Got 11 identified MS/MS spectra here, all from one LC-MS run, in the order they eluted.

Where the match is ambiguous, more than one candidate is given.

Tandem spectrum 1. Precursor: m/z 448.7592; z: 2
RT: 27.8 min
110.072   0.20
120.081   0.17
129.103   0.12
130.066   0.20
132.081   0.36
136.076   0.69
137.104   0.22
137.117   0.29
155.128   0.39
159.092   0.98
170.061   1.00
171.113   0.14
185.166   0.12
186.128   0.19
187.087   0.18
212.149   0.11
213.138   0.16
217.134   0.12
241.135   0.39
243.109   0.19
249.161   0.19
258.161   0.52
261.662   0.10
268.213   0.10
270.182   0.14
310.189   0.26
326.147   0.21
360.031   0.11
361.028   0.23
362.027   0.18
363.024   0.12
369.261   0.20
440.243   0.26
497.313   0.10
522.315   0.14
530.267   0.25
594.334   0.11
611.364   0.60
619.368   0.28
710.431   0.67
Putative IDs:
  WVNQTLK(+8.01) 0.99
Labelled peaks: y1-H2O at 137.117, y1 at 155.128, immonium W at 159.092, y4^2 at 249.161, a2 at 258.161, y2 at 268.213, y3 at 369.261, prec-NH3^2 at 440.243, y4 at 497.313, y5-NH3 at 594.334, y5 at 611.364, y6 at 710.431

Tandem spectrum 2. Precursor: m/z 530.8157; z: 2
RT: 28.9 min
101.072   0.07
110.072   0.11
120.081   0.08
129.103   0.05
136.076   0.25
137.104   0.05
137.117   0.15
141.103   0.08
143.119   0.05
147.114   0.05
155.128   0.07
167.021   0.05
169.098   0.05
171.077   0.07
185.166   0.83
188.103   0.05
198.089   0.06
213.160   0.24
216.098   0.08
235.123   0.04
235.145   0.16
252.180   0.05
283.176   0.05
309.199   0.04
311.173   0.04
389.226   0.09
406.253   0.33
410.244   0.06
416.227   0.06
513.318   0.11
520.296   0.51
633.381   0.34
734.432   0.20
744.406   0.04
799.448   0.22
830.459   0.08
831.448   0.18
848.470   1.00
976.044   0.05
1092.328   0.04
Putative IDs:
  LVNTINPGAR(+6.02) 0.99
Labelled peaks: a2 at 185.166, internal NT-CO at 188.103, internal NT-H2O at 198.089, b2 at 213.160, internal NT at 216.098, y2 at 252.180, y3 at 309.199, y4-NH3 at 389.226, y4 at 406.253, b4-H2O at 410.244, y8-NH3^2 at 416.227, y5 at 520.296, y6 at 633.381, y7 at 734.432, y8-H2O at 830.459, y8-NH3 at 831.448, y8 at 848.470

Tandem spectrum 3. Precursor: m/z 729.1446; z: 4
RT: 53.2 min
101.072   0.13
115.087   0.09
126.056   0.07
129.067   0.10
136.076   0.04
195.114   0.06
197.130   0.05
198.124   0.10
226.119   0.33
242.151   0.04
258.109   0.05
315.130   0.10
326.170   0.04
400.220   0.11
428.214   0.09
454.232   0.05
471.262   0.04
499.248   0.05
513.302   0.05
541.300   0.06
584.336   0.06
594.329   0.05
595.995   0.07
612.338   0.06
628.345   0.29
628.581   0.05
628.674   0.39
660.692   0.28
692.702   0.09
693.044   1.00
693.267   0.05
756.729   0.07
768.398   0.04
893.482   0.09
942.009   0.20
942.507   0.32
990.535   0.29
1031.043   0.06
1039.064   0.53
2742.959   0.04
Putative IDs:
  GAEGILAPQPPPPQQHQER(+6.02)PGAAAIGSAR(+6.02) 0.90
Labelled peaks: a2 at 101.072, b2 at 129.067, internal PP at 195.114, internal PQ-CO at 198.124, internal PQ at 226.119, internal AIG at 242.151, b3 at 258.109, b4 at 315.130, a5 at 400.220, b5 at 428.214, a6 at 513.302, b6 at 541.300, y12^2 at 584.336, b7-H2O at 594.329, y17^3 at 595.995, b7 at 612.338, y18^3 at 628.345, y18^3 isotope at 628.674, y19^3 at 660.692, y20^3 at 693.044, y17^2 at 893.482, y18^2 at 942.009, y18^2 isotope at 942.507, y19^2 at 990.535, y20^2 at 1039.064

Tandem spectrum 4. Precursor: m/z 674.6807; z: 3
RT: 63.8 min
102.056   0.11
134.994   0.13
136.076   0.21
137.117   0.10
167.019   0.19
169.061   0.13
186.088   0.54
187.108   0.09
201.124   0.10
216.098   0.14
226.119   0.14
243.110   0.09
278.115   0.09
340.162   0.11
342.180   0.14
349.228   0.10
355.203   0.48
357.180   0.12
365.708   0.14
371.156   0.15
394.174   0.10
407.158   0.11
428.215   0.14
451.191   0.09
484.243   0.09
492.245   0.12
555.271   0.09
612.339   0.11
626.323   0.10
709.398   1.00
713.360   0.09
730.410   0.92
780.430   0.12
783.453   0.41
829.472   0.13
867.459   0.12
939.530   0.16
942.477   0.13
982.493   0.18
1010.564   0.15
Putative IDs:
  GQVGGQVSVEVDSAPGTDLAK(+8.01) 0.90
Labelled peaks: immonium E at 102.056, y1-H2O at 137.117, b2-NH3 at 169.061, b2 at 186.088, internal APG at 226.119, internal GGQ at 243.110, b4 at 342.180, y7^2 at 355.203, internal DSAP at 371.156, internal PGTDL at 484.243, y6 at 612.339, b7 at 626.323, y7 at 709.398, b8 at 713.360, y8 at 780.430, y9 at 867.459, y10 at 982.493

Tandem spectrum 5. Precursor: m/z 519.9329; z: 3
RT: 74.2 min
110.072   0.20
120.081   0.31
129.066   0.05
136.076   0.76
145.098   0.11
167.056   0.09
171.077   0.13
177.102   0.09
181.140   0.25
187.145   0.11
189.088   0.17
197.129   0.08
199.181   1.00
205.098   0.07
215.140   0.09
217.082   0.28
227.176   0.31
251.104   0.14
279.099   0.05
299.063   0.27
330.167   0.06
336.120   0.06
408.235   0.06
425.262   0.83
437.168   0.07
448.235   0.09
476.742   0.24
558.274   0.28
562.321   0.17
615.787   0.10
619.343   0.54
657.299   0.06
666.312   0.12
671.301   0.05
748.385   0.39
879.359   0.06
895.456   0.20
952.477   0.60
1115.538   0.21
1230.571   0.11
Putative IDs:
  ILTDYGFEGHPFR(+6.02) 0.99
Labelled peaks: immonium H at 110.072, immonium F at 120.081, immonium Y at 136.076, internal GF-CO at 177.102, y1 at 181.140, internal LT-CO at 187.145, internal TD-CO at 189.088, internal LT-H2O at 197.129, a2 at 199.181, internal GF at 205.098, internal LT at 215.140, internal TD at 217.082, b2 at 227.176, internal DY-CO at 251.104, internal DY at 279.099, internal LTD at 330.167, internal DYG at 336.120, y3-NH3 at 408.235, y3 at 425.262, internal TDYG at 437.168, y7^2 at 448.235, y8^2 at 476.742, y9^2 at 558.274, y4 at 562.321, y5 at 619.343, y11-H2O^2 at 657.299, y11^2 at 666.312, y6 at 748.385, y7 at 895.456, y8 at 952.477, y9 at 1115.538

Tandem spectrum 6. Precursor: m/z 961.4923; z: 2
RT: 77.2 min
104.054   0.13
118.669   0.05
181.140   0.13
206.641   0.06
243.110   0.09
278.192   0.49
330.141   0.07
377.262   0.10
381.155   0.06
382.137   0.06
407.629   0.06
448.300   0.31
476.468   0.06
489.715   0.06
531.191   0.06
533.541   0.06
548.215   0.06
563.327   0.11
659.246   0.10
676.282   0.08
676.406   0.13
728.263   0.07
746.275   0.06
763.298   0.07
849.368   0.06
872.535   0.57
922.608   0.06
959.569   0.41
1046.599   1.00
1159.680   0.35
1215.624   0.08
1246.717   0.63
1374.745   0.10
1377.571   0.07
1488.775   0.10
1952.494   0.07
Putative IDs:
  AGMSSNQSISSPVLDAVPR(+6.02) 0.99
Labelled peaks: immonium M at 104.054, y1 at 181.140, internal NQ at 243.110, y2 at 278.192, internal SNQ at 330.141, y3 at 377.262, y4 at 448.300, b6-NH3 at 531.191, b6 at 548.215, y5 at 563.327, b7-NH3 at 659.246, b7 at 676.282, y6 at 676.406, b8-NH3 at 746.275, y8 at 872.535, y9 at 959.569, y10 at 1046.599, y11 at 1159.680, y12 at 1246.717

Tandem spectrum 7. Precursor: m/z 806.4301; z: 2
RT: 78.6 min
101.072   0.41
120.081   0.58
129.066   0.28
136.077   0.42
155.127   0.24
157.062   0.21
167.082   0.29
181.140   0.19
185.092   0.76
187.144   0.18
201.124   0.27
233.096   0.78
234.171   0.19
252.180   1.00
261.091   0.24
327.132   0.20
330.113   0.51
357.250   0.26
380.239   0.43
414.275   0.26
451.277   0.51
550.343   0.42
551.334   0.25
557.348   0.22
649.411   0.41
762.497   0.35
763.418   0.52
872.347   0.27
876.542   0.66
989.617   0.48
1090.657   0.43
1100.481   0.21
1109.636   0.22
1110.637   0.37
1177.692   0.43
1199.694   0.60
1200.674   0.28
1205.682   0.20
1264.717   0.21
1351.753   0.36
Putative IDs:
  EMSSSTLNLVVAGAPK(+8.01) 0.99
Labelled peaks: internal AG-CO at 101.072, internal AG at 129.066, y1 at 155.127, a2 at 233.096, y2-H2O at 234.171, y2 at 252.180, b2 at 261.091, b3-H2O at 330.113, y4 at 380.239, y5 at 451.277, y6 at 550.343, y7 at 649.411, y8 at 762.497, y9 at 876.542, y10 at 989.617, y11 at 1090.657, y12 at 1177.692, y13 at 1264.717, y14 at 1351.753

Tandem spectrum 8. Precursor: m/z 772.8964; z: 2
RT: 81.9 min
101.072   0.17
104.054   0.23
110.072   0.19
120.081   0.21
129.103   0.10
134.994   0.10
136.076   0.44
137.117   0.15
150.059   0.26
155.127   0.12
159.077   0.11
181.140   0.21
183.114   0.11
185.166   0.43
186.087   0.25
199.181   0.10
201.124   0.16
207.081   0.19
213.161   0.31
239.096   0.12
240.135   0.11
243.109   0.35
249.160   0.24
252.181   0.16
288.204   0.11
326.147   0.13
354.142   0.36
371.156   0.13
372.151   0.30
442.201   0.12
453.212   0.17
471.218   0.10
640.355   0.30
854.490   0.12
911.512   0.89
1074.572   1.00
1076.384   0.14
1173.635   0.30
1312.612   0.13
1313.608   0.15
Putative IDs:
  EGGQVYGTLGGMLTR(+6.02) 0.90
Labelled peaks: immonium Q at 101.072, immonium M at 104.054, immonium Y at 136.076, a2 at 159.077, y1 at 181.140, internal GQ at 186.087, internal GGQ at 243.109, b4-H2O at 354.142, b4 at 372.151, b5-H2O at 453.212, b5 at 471.218, y6 at 640.355, y8 at 854.490, y9 at 911.512, y10 at 1074.572, y11 at 1173.635

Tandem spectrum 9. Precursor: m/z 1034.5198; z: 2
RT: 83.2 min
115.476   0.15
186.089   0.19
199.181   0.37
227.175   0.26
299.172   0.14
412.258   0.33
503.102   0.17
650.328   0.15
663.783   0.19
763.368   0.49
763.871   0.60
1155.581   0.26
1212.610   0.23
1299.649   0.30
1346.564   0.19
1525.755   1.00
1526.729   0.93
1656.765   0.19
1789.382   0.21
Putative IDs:
  LIANMPESGPSYEFHLTR(+6.02) 0.90
Labelled peaks: internal AN at 186.089, a2 at 199.181, b2 at 227.175, internal IAN at 299.172, b4 at 412.258, y11^2 at 650.328, y13^2 at 763.368, y13^2 isotope at 763.871, y9 at 1155.581, y10 at 1212.610, y11 at 1299.649, y13 at 1525.755, y14 at 1656.765

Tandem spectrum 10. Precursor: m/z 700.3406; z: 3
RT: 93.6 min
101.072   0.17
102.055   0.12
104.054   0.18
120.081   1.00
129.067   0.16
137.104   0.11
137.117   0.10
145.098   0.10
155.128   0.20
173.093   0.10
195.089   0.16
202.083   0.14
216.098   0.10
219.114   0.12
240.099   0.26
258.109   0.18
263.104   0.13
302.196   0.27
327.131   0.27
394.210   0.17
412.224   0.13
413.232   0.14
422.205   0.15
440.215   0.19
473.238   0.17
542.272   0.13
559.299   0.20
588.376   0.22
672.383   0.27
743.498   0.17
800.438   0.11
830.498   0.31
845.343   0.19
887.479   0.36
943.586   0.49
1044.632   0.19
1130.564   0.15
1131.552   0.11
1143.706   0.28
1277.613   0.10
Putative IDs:
  ATSNVFAMFDQSQIQEFK(+8.01) 0.99
Labelled peaks: immonium Q at 101.072, immonium E at 102.055, immonium M at 104.054, immonium F at 120.081, y1-H2O at 137.117, a2 at 145.098, y1 at 155.128, b2 at 173.093, internal SN at 202.083, internal QS at 216.098, internal FA at 219.114, internal QE-H2O at 240.099, internal QE at 258.109, internal FD at 263.104, y2 at 302.196, y3-H2O at 413.232, b5 at 473.238, y4-NH3 at 542.272, y4 at 559.299, y5 at 672.383, y6 at 800.438, y7 at 887.479, y9 at 1130.564

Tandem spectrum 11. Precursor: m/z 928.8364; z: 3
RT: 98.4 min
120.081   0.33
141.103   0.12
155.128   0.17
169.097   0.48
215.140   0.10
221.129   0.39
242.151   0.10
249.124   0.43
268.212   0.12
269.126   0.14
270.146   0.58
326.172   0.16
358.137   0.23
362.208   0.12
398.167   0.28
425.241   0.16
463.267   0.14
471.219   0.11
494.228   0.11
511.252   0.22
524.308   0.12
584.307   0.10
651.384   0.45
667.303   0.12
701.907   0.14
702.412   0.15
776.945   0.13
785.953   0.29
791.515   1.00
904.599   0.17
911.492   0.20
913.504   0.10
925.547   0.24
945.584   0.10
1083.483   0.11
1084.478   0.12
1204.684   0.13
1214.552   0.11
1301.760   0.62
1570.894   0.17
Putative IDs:
  TFITSDFMTGIPATPGNEIPVEVVLK(+8.01) 0.90
Labelled peaks: immonium F at 120.081, internal PA-CO at 141.103, y1 at 155.128, internal PA at 169.097, internal IT at 215.140, a2 at 221.129, b2 at 249.124, y2 at 268.212, internal PGN at 269.126, internal PAT at 270.146, internal PVE at 326.172, b3 at 362.208, internal PGNE at 398.167, internal PVEV at 425.241, internal PGNEI at 511.252, internal PVEVV at 524.308, y12^2 at 651.384, y13^2 at 701.907, y13^2 isotope at 702.412, y15-H2O^2 at 776.945, y15^2 at 785.953, y7 at 791.515, y8 at 904.599, b10-H2O at 1083.483, b10-H2O isotope at 1084.478, y12 at 1301.760, y15 at 1570.894

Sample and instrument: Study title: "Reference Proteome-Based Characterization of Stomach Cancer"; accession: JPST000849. Organism: Homo sapiens. Sample details: strain: SNU-16; material: cells; health: stomach cancer; fraction: fraction 6. Proteolysis: trypsin. The mass spectrometer used was Q Exactive, with HCD as the fragmentation method.